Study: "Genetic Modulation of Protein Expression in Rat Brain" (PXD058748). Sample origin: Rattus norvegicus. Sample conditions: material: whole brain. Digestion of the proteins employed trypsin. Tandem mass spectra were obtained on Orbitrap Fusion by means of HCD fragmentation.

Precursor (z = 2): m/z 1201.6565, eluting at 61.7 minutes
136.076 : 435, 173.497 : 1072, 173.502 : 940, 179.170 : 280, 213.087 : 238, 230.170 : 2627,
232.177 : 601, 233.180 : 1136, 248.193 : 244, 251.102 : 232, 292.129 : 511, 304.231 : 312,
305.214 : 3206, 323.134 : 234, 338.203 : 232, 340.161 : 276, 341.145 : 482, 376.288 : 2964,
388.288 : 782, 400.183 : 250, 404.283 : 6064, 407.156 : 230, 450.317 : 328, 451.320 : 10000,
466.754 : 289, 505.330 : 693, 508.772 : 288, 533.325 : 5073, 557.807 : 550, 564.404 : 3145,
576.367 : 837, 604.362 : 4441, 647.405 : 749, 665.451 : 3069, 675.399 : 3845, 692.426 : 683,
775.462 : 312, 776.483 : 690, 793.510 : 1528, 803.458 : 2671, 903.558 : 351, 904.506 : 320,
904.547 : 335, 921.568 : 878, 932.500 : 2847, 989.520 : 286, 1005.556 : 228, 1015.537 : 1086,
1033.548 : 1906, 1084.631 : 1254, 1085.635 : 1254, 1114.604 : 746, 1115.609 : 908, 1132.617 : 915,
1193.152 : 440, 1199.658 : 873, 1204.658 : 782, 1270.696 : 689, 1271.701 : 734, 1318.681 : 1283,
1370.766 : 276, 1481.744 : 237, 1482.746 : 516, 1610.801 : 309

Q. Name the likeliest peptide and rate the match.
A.
1. (tmtpro)-VEAAQETVADYQQTIK(tmtpro)	0.99

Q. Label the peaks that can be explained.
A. imm(Y) at 136.076, internal-YQ at 292.129, tag ion at 305.214, a1 at 376.288, internal-EAAQ at 400.183, b1 at 404.283, internal-DYQ at 407.156, y1 at 451.320, a2 at 505.330, b2 at 533.325, y2 at 564.404, a3 at 576.367, b3 at 604.362, a4 at 647.405, y3 at 665.451, b4 at 675.399, a5 at 775.462, y4-NH3 at 776.483, y4 at 793.510, b5 at 803.458, y5-H2O at 903.558, a6 at 904.506, y5-NH3 at 904.547, y5 at 921.568, b6 at 932.500, a7 at 1005.556, b7-H2O at 1015.537, b7 at 1033.548, y6 at 1084.631, y6 isotope at 1085.635, b8-H2O at 1114.604, b8-H2O isotope at 1115.609, b8 at 1132.617, p-NH3++ at 1193.152, y7 at 1199.658, y8 at 1270.696, y8 isotope at 1271.701, b10 at 1318.681, b11 at 1481.744

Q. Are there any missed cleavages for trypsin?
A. None present.

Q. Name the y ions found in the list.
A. y1, y2, y3, y4, y5, y6, y7 and y8.

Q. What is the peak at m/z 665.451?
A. The peak at m/z 665.451 is y3: the last 3 residues (TIK), charge 1+.

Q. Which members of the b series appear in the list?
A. b1, b2, b3, b4, b5, b6, b7, b8, b10 and b11.